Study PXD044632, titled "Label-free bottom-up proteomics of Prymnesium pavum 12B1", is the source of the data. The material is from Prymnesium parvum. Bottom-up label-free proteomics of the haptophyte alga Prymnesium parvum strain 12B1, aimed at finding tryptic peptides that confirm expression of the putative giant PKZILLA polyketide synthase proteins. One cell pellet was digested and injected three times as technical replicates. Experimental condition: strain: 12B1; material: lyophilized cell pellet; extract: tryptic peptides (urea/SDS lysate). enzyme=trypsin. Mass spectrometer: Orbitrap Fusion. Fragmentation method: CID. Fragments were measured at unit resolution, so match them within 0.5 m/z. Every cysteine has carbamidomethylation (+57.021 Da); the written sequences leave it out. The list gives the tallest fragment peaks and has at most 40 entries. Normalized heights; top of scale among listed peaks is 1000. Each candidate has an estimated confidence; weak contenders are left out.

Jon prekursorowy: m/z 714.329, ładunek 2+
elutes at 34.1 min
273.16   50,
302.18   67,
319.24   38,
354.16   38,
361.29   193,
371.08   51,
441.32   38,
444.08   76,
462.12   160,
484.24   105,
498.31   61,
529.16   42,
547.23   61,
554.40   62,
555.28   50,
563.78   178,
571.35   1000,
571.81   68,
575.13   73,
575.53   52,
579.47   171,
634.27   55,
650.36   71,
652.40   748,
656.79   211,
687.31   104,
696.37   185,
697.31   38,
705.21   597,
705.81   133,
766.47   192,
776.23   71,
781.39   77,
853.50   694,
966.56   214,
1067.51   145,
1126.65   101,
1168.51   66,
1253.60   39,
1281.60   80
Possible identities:
* DGECISNPGHTLK, probability 99%
Modifications: only the fixed ones
Formula: C58H94N18O22S
Theoretical neutral mass: 1426.6511 Da
Bond coverage: 10 of 12
Source protein: ShKT domain-containing protein (AB1Y20_010548, A0AB34IRD8)
Protein positions: 152-164
Organism: Prymnesium parvum
Observed mass: 1426.643 Da
Stretches of unproven order: G2-E3, P8-G9
Peak labels:
302.18: b3+
361.29: y3+
444.08: b4-H2O+
462.12: b4+
484.24: y9++
498.31: y4+
547.23: a5+
563.78: y10++
575.13: b5+
652.40: y6+
656.79: y12++
705.21: precursor-H2O++
766.47: y7+
776.23: b7+
853.50: y8+
966.56: y9+
1067.51: b10+
1126.65: y10+
1168.51: b11+
1253.60: a12+
1281.60: b12+